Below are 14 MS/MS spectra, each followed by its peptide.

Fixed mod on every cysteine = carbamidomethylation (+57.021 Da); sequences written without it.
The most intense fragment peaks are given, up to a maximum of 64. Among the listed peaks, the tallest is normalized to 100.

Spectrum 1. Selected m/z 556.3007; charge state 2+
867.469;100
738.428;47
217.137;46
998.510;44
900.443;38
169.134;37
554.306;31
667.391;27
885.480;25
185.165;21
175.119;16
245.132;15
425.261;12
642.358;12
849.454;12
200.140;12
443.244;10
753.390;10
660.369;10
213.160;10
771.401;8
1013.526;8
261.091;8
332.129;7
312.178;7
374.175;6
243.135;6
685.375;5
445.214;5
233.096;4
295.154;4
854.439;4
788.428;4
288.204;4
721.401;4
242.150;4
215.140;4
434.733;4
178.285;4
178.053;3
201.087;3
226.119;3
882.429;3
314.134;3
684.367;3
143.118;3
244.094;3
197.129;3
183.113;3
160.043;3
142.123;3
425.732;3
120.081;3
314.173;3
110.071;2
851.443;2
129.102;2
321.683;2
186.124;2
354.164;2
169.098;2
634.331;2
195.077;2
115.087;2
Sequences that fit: {"IMEAIELHR": "99%"}
Formula: C48H82N14O14S; Precursor error: +1.2 ppm; Protein: WD repeat-containing protein 3 (Wdr3, Q8BHB4); Residues: 759-767
Assignments: 867.469 [y7]; 738.428 [y6]; 217.137 [a2]; 998.510 [y8]; 554.306 [y4]; 667.391 [y5]; 175.119 [y1]; 245.132 [b2]; 425.261 [y3]; 849.454 [y7-H2O]; 261.091 [int(ME)]; 332.129 [int(MEA)]; 312.178 [y2]; 374.175 [b3]; 243.135 [int(IE)]; 445.214 [b4]; 233.096 [int(ME-CO)]; 295.154 [y2-NH3]; 721.401 [y6-NH3]; 215.140 [int(IE-CO)]; 201.087 [int(EA)]; 314.173 [int(EAI)]; 110.071 [imm H]

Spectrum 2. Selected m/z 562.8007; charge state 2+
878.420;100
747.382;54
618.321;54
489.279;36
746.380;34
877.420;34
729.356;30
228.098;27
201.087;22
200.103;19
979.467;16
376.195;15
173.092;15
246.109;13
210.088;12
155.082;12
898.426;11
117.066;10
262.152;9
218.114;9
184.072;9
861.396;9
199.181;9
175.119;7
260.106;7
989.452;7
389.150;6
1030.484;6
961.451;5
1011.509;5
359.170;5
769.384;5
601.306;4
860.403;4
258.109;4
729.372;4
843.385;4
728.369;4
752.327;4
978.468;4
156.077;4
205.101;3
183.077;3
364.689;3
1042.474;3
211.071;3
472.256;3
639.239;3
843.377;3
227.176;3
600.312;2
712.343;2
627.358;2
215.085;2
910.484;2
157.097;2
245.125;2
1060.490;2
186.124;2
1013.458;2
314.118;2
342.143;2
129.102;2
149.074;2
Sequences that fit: {"ILEEENHIK": "90%"}
Formula: C49H81N13O17; Precursor error: -0.4 ppm; Protein: Exportin-5 (Xpo5, Q924C1); Residues: 105-113
Assignments: 376.195 [y6-H2O(2+)]; 898.426 [y7]; 199.181 [a2]; 961.451 [b8-NH3]; 1011.509 [y8]; 769.384 [y6]; 227.176 [b2]; 129.102 [y1-H2O]

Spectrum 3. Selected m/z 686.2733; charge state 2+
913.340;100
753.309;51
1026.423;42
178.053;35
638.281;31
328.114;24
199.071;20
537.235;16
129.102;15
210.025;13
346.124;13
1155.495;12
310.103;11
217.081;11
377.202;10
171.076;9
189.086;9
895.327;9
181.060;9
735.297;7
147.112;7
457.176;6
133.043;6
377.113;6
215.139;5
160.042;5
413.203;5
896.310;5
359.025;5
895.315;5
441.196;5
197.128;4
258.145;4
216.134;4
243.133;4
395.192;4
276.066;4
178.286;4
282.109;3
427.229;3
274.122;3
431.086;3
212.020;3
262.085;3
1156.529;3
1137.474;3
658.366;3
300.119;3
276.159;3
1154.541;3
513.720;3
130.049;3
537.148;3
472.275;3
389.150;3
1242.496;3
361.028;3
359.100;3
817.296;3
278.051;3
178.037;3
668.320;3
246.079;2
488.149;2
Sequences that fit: {"ESELCDTCTEK": "99%"}
Formula: C52H86N14O25S2; Precursor error: -0.7 ppm; Protein: NACHT, LRR and PYD domains-containing protein 4C (Nlrp4c, Q3TKR3); Residues: 243-253
Assignments: 913.340 [y7]; 753.309 [y6]; 1026.423 [y8]; 638.281 [y5]; 328.114 [b3-H2O]; 199.071 [b2-H2O]; 537.235 [y4]; 129.102 [y1-H2O]; 346.124 [b3]; 217.081 [b2]; 377.202 [y3]; 189.086 [a2]; 895.327 [y7-H2O]; 735.297 [y6-H2O]; 147.112 [y1]; 457.176 [y7(2+)]; 133.043 [imm C(cam)]; 377.113 [int(CDT)]; 215.139 [int(EL-CO)]; 896.310 [y7-NH3]; 441.196 [b4-H2O]; 258.145 [y2-H2O]; 243.133 [int(EL)]; 276.066 [int(CD)]; 274.122 [int(LC)]; 262.085 [int(TC)]; 276.159 [y2]; 513.720 [y8(2+)]; 389.150 [int(LCD)]; 1242.496 [y10]; 359.100 [int(CDT-H2O)]; 817.296 [b7-H2O]

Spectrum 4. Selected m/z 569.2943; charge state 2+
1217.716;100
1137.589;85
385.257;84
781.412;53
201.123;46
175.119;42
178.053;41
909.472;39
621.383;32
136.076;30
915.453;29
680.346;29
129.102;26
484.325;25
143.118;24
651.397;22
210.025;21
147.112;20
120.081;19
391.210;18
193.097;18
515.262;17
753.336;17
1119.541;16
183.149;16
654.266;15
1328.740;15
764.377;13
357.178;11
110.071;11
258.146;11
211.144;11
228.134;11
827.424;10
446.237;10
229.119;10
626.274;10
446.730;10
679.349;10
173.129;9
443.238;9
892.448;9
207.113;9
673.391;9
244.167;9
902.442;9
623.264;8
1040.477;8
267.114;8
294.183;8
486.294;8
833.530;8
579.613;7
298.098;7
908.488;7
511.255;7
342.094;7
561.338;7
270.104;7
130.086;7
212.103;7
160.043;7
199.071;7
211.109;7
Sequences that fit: {"DLQCHVPIR": "99%"}
Formula: C48H80N16O14S; Precursor error: -1.8 ppm; Protein: Bromodomain-containing protein 7 (Brd7, O88665); Residues: 104-112
Assignments: 1137.589 [precursor]; 385.257 [y3]; 781.412 [y6]; 201.123 [a2]; 175.119 [y1]; 909.472 [y7]; 621.383 [y5]; 484.325 [y4]; 391.210 [y6(2+)]; 753.336 [b6]; 654.266 [b5]; 357.178 [b3]; 110.071 [imm H]; 229.119 [b2]; 626.274 [a5]; 446.730 [y7-NH3(2+)]; 892.448 [y7-NH3]; 211.109 [b2-H2O]

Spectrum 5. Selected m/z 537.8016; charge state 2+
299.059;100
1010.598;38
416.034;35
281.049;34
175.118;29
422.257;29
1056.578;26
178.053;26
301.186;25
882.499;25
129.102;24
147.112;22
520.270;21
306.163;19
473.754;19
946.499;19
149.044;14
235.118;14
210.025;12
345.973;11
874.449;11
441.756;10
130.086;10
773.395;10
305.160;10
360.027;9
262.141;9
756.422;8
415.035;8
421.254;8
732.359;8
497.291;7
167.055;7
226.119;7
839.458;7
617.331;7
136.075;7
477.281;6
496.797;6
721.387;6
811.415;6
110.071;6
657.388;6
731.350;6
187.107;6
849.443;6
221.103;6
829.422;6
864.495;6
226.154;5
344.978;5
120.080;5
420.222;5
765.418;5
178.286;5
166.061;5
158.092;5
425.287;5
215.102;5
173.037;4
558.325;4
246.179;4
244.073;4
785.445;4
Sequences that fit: {"KPQVM[+15.9949]AGTVK": "90%"}
Formula: C46H83N13O14S; Precursor error: -1.6 ppm; Protein: Pescadillo homolog (Pes1, Q9EQ61); Residues: 504-513
Assignments: 882.499 [y9-CH4SO]; 129.102 [y1-H2O]; 147.112 [y1]; 473.754 [y9(2+)]; 946.499 [y9]; 441.756 [y9-CH4SO(2+)]; 130.086 [y1-NH3]; 721.387 [y7]; 811.415 [b8-H2O]; 657.388 [y7-CH4SO]; 849.443 [y8]; 829.422 [b8]; 864.495 [b9-CH4SO]; 226.154 [b2]; 765.418 [b8-CH4SO]; 558.325 [y6-CH4SO]; 246.179 [y2]; 785.445 [y8-CH4SO]

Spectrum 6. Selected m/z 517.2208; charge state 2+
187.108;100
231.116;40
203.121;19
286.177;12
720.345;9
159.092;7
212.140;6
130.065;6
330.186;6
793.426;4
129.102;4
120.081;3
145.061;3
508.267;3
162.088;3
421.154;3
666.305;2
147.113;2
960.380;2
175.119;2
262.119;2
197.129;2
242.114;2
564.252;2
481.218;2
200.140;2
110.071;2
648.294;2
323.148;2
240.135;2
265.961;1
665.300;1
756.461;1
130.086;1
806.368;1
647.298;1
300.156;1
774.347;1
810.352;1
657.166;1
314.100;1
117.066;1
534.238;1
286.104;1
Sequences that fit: {"GSDFM[+15.9949]FGEK": "90%"}
Formula: C45H64N10O16S; Precursor error: +4.6 ppm; Protein: RRP12-like protein (Rrp12, Q6P5B0); Residues: 266-274
Assignments: 129.102 [y1-H2O]; 120.081 [imm F]; 145.061 [b2]; 147.113 [y1]; 130.086 [y1-NH3]; 774.347 [y6]; 117.066 [a2]

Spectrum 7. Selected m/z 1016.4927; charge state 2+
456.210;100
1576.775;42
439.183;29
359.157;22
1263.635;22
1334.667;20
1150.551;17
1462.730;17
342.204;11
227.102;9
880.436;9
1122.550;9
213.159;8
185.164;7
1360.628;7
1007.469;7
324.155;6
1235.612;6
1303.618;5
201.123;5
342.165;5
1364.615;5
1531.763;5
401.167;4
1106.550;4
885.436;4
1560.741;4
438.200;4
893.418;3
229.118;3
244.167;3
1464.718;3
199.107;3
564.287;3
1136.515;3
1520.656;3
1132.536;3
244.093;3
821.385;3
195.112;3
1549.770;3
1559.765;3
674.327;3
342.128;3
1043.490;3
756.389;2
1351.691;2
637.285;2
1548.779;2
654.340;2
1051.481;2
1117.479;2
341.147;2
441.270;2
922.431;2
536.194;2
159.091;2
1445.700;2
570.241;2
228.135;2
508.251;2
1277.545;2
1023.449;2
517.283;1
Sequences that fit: {"LVEVEWEQHLAQNPPEN": "99%"}
Formula: C90H134N24O30; Precursor error: +0.5 ppm; Protein: Interferon-stimulated 20 kDa exonuclease-like 2 (Isg20l2, Q3U1G5); Residues: 352-368
Assignments: 456.210 [y4]; 1576.775 [b13]; 439.183 [y4-NH3]; 359.157 [y3]; 1263.635 [b10]; 1334.667 [b11]; 1150.551 [b9]; 1462.730 [b12]; 342.204 [b3]; 227.102 [int(PE)]; 1122.550 [a9]; 213.159 [b2]; 185.164 [a2]; 324.155 [int(PPE)]; 201.123 [int(VE-CO)]; 885.436 [b7]; 438.200 [y4-H2O]; 229.118 [int(VE)]; 199.107 [int(PE-CO)]; 1132.536 [b9-H2O]; 244.093 [y2-H2O]; 195.112 [int(PP)]; 1549.770 [a13+i]; 1559.765 [b13-NH3]; 342.128 [y3-NH3]; 756.389 [b6]; 1548.779 [a13]; 341.147 [y3-H2O]; 441.270 [b4]; 159.091 [imm W]; 1445.700 [b12-NH3]; 508.251 [int(EQHL)]

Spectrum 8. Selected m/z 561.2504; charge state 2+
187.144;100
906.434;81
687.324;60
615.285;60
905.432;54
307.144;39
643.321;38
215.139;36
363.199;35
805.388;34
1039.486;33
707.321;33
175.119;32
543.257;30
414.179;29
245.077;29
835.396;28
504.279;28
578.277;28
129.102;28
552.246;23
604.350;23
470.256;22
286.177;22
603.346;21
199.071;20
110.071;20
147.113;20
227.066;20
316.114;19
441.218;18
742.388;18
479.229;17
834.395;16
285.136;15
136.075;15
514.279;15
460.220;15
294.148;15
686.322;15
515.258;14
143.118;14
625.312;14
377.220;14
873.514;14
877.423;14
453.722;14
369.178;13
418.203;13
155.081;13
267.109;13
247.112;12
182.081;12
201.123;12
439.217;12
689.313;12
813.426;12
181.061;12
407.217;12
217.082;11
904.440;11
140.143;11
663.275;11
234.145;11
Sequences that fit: {"EDAVEHFM[+15.9949]K": "99%"}
Formula: C48H72N12O17S; Precursor error: +0.3 ppm; Protein: Poly [ADP-ribose] polymerase (Parp1, Q921K2); Residues: 608-616
Assignments: 643.321 [y5-CH4SO]; 707.321 [y5]; 245.077 [b2]; 578.277 [y4]; 129.102 [y1-H2O]; 552.246 [precursor-H2O(2+)]; 110.071 [imm H]; 147.113 [y1]; 227.066 [b2-H2O]; 316.114 [b3]; 441.218 [y3]; 742.388 [y6-CH4SO]; 514.279 [y4-CH4SO]; 294.148 [y2]; 377.220 [y3-CH4SO]; 877.423 [y7]; 439.217 [y7(2+)]; 689.313 [y5-H2O]; 813.426 [y7-CH4SO]; 407.217 [y7-CH4SO(2+)]; 217.082 [a2]; 663.275 [b6-H2O]

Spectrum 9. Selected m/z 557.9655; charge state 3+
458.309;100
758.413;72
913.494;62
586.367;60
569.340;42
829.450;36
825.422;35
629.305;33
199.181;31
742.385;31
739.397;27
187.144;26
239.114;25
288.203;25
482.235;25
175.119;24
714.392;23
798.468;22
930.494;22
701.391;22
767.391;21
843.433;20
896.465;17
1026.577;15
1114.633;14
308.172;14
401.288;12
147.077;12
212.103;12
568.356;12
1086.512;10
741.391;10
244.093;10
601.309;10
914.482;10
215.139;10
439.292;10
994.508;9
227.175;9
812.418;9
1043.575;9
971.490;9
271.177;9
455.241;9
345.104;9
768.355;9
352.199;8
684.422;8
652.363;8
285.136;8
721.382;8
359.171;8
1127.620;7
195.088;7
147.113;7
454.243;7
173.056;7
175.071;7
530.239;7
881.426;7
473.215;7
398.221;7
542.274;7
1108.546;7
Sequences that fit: {"SSGLHFLTAGDQGILR": "99%"}
Formula: C73H118N22O23; Precursor error: +0.4 ppm; Protein: Transducin beta-like protein 3 (Tbl3, Q8C4J7); Residues: 257-272
Assignments: 458.309 [y4]; 758.413 [y7]; 586.367 [y5]; 569.340 [y5-NH3]; 829.450 [y8]; 825.422 [b8-H2O]; 629.305 [b6]; 199.181 [int(IL-CO)]; 742.385 [b7]; 187.144 [int(LT-CO)]; 288.203 [y2]; 482.235 [b5]; 175.119 [y1]; 714.392 [a7]; 930.494 [y9]; 701.391 [y6]; 843.433 [b8]; 896.465 [b9-H2O]; 308.172 [int(GLH)]; 401.288 [y3]; 147.077 [a2]; 1086.512 [b11]; 741.391 [y7-NH3]; 244.093 [int(DQ)]; 601.309 [a6]; 914.482 [b9]; 215.139 [int(LT)]; 227.175 [int(IL)]; 812.418 [y8-NH3]; 1043.575 [y10]; 971.490 [b10]; 271.177 [y2-NH3]; 455.241 [int(GLHF)]; 285.136 [int(HF)]; 454.243 [a5]; 173.056 [int(GD)]; 175.071 [b2]; 398.221 [int(LHF)]

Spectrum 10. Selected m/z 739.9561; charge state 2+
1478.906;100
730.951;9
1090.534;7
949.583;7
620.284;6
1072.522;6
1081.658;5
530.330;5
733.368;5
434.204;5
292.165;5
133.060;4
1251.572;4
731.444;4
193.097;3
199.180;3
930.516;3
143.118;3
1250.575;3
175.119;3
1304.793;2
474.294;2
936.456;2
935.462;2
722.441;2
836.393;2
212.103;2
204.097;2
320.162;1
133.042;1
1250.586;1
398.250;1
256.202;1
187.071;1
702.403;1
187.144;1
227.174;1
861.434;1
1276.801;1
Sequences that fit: {"QLRPILLDLLER": "90%"}
Formula: C67H119N19O18; Precursor error: -0.3 ppm; Protein: Midasin (Mdn1, A2ANY6); Residues: 64-75
Assignments: 1478.906 [precursor]; 730.951 [precursor-H2O(2+)]; 949.583 [b8]; 1081.658 [y9]; 530.330 [y4]; 731.444 [precursor-NH3(2+)]; 175.119 [y1]; 1304.793 [b11]; 398.250 [b3]; 1276.801 [a11]

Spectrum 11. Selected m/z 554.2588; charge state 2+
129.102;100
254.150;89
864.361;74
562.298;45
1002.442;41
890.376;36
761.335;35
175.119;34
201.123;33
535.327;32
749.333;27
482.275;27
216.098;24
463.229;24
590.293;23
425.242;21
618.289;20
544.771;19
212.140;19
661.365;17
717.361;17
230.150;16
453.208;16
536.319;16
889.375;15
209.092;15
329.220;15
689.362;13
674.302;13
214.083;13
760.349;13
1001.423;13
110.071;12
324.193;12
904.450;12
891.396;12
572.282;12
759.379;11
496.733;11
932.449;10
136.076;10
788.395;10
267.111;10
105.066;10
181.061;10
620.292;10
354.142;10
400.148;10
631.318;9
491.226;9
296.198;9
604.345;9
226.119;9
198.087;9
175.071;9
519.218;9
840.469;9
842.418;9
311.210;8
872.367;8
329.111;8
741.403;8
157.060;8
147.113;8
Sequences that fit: {"KTEEENAMR": "90%"}
Formula: C43H74N14O18S; Precursor error: +0.4 ppm; Protein: Microtubule-associated protein 9 (Map9, Q3TRR0); Residues: 499-507
Assignments: 175.119 [y1]; 749.333 [y6]; 212.140 [b2-H2O]; 230.150 [b2]; 620.292 [y5]

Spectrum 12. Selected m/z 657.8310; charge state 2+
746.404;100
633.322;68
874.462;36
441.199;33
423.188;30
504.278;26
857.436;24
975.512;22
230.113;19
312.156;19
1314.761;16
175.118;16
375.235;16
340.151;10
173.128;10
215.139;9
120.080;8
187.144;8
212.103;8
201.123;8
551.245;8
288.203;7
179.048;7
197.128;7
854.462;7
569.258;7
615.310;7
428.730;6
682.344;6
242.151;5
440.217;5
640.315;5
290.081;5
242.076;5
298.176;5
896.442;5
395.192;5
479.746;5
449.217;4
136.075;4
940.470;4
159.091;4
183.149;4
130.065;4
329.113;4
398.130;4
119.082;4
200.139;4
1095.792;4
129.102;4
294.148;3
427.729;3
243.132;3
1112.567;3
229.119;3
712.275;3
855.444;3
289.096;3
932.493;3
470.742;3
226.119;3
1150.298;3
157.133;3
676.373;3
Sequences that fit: {"[-17.0265]-QDITQLEESIR": "99%"}
Formula: C55H91N15O22; Precursor error: +0.9 ppm; Protein: SRSF protein kinase 1 (Srpk1, O70551); Residues: 435-445
Assignments: 746.404 [y6]; 633.322 [y5]; 874.462 [y7]; 441.199 [b4]; 423.188 [b4-H2O]; 504.278 [y4]; 857.436 [y7-NH3]; 975.512 [y8]; 230.113 [int(TQ)]; 312.156 [a3]; 175.118 [y1]; 375.235 [y3]; 340.151 [b3]; 173.128 [int(SI-CO)]; 215.139 [int(IT)]; 187.144 [int(IT-CO)]; 212.103 [int(TQ-H2O)]; 201.123 [int(SI)]; 551.245 [b5-H2O]; 288.203 [y2]; 197.128 [int(IT-H2O)]; 569.258 [b5]; 615.310 [y5-H2O]; 428.730 [y7-H2O(2+)]; 682.344 [b6]; 242.151 [int(QL)]; 479.746 [y8-NH3(2+)]; 243.132 [int(LE)]; 229.119 [int(DI)]

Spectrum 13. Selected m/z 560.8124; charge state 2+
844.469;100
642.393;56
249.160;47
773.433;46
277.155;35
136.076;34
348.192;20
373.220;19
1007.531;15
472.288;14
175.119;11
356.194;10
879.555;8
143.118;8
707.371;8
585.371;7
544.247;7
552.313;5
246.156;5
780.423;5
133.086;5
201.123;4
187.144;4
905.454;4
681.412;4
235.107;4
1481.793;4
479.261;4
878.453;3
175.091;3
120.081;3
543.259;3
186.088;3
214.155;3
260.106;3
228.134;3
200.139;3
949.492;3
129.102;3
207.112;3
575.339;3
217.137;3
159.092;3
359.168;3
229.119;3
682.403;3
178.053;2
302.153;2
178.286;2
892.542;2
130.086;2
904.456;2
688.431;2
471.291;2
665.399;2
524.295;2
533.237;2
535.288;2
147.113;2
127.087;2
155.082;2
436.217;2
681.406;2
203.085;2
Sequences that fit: {"LYAMGLVPTR": "99%"}
Formula: C51H85N13O13S; Precursor error: -0.7 ppm; Protein: U3 small nucleolar ribonucleoprotein protein IMP3 (Imp3, Q921Y2); Residues: 83-92
Assignments: 844.469 [y8]; 642.393 [y6]; 249.160 [a2]; 773.433 [y7]; 277.155 [b2]; 136.076 [imm Y]; 348.192 [b3]; 373.220 [y3]; 1007.531 [y9]; 472.288 [y4]; 175.119 [y1]; 356.194 [y3-NH3]; 585.371 [y5]; 235.107 [int(YA)]; 175.091 [int(AM-CO)]; 260.106 [int(AMG)]; 207.112 [int(YA-CO)]; 302.153 [int(MGL)]; 203.085 [int(AM)]

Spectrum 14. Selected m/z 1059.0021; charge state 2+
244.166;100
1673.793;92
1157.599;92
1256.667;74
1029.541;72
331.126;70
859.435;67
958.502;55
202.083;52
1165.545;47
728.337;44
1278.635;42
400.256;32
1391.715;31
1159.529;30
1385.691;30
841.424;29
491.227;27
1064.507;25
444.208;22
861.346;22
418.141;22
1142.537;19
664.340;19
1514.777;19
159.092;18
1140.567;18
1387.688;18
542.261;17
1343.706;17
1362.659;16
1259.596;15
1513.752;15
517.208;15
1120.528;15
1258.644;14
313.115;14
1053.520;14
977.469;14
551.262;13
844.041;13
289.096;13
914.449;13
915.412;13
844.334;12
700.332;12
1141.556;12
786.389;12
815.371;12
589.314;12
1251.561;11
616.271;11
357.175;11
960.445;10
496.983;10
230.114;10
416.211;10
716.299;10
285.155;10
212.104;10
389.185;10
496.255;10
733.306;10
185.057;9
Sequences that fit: {"NSEICQEVQAVCDALGVPK": "99%"}
Formula: C87H145N25O32S2; Precursor error: -1.5 ppm; Protein: Protein FAM98B (Fam98b, Q80VD1); Residues: 143-161
Assignments: 244.166 [y2]; 1673.793 [y15]; 1157.599 [y11]; 1256.667 [y12]; 1029.541 [y10]; 331.126 [b3]; 859.435 [y8]; 958.502 [y9]; 202.083 [b2]; 400.256 [y4]; 841.424 [y8-H2O]; 444.208 [b4]; 861.346 [b7]; 418.141 [int(CQE)]; 1140.567 [y11-NH3]; 517.208 [int(CQEV)]; 313.115 [b3-H2O]; 289.096 [int(CQ)]; 357.175 [int(QEV)]; 416.211 [a4]; 185.057 [b2-NH3]

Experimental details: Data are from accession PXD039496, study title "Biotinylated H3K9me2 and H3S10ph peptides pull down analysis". Material from Mus musculus was analysed. Digestion of the proteins employed trypsin. The measurements were made on Orbitrap Fusion Lumos. Peaks come from MaxQuant's processed lists, in which most multiply charged fragments are given as 1+.